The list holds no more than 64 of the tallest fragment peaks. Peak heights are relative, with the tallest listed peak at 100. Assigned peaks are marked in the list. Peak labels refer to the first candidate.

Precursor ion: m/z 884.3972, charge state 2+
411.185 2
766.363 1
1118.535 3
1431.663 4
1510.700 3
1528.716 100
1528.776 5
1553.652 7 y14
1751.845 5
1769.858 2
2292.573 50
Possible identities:
1) LTPAVDDDMFC[+57.0215]TGPTK | 60%
Neutral mass: 1766.780 Da

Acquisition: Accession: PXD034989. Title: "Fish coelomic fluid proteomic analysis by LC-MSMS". Peptides were produced with trypsin as the protease. For these measurements the instrument was timsTOF Pro.